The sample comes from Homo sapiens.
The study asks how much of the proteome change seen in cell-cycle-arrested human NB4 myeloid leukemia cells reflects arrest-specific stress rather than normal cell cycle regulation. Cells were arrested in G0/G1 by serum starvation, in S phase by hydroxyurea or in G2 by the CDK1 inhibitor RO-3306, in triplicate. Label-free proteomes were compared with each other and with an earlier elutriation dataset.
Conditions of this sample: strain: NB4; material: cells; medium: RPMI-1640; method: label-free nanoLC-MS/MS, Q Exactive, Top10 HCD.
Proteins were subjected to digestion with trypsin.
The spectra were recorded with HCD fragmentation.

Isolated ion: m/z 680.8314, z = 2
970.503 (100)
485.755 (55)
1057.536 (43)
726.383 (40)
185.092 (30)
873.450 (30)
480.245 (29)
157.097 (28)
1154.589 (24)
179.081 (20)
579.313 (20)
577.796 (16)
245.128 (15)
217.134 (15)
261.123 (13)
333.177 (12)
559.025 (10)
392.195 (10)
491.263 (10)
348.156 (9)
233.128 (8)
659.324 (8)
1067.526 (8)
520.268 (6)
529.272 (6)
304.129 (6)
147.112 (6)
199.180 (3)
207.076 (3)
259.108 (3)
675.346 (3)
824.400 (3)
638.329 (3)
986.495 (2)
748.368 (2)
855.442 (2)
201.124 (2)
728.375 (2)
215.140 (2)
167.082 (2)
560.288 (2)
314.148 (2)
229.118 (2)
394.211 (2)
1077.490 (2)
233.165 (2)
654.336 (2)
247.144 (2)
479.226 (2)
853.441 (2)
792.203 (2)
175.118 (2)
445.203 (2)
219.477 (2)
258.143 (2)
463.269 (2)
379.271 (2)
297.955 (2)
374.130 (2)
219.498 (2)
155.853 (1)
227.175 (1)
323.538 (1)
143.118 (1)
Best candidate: (+43.01)-YPSPFFVFGEK (0.99)
Error: -1.2 ppm | Share of listed intensity explained: 83% | Organism: Homo sapiens | Observed mass: 1359.648 Da
Assignments:
y1 147.11
y3 333.18
y4 480.25
y5 579.31
y6 726.38
y7 873.45
y8 970.50
y8++ 485.76
y9 1057.54
y9++ 529.27
y10 1154.59
y10++ 577.80
b1 207.08
b2 304.13
y2-H2O 258.14
y7-H2O 855.44
y9-H2O++ 520.27
a1 179.08
internal PS-CO 157.10
internal PS-H2O 167.08
internal PS 185.09
internal PF-CO 217.13
internal PF 245.13
internal FV 247.14
internal PFF 392.20
internal FFV 394.21
internal SPFF 479.23
internal PFFV 491.26
internal PFFVF 638.33
internal PSPFFV 675.35